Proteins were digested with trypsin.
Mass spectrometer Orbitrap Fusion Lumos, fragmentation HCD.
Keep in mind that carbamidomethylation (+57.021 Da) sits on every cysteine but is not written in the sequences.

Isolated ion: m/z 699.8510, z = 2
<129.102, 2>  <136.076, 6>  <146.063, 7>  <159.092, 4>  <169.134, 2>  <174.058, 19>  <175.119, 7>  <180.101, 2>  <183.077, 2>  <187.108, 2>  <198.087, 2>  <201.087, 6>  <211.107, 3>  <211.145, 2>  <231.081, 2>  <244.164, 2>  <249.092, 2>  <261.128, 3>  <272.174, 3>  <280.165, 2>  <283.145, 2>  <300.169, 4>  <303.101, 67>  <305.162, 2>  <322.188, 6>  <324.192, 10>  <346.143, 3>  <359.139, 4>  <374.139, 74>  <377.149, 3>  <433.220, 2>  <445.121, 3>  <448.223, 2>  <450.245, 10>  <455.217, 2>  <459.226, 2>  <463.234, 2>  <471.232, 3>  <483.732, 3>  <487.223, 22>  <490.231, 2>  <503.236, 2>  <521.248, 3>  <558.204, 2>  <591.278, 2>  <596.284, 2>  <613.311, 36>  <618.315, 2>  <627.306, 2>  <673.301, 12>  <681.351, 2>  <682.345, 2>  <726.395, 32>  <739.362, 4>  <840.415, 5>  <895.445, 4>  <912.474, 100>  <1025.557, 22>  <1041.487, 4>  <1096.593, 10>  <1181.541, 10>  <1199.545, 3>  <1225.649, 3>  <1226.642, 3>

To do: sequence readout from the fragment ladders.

Precursor at m/z 699.8510 and 2+, hence neutral mass 1397.687 Da.

y-ion series, C-terminus onward, starting at 19.018 (water plus a proton):
y1 175.119: +156.101 = R
y2 322.188: +147.069 = F
y3 450.245: +128.057 = Q
y4 613.311: +163.066 = Y
y5 726.395: +113.084 = L/I
y6 912.474: +186.079 = W
y7 1025.557: +113.083 = L/I
y8 1096.593: +71.036 = A
y9 1225.649: +129.056 = E
Spacing between the final y ion and MH+: 173.05 = M with the terminal +42.01

Reading from the N-terminal end, the b series starts at a proton (1.007):
b1 174.058: +173.051 = M with the terminal +42.01
b2 303.101: +129.043 = E
b3 374.139: +71.038 = A
b4 487.223: +113.084 = L/I
b5 673.301: +186.078 = W

Matched to (+42.01)-MEAIWLYQFR, 1397.680 Da calc. The mass differences alone cannot distinguish L from I.

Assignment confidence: 0.99
Peaks accounted for: imm Y at 136.08; a1 at 146.06; imm W at 159.09; b1 at 174.06; y1 at 175.12; internal EA-H2O at 183.08; internal EA at 201.09; internal IW-CO at 272.17; internal IW at 300.17; b2 at 303.10; y2-NH3 at 305.16; y2 at 322.19; a3 at 346.14; b3 at 374.14; y3-NH3 at 433.22; y6-NH3++ at 448.22; y3 at 450.25; a4 at 459.23; internal WLY at 463.23; b4 at 487.22; y4-NH3 at 596.28; y4 at 613.31; b5 at 673.30; y5 at 726.40; y6-NH3 at 895.45; y6 at 912.47; y7 at 1025.56; y8 at 1096.59; y9 at 1225.65; y9 isotope at 1226.64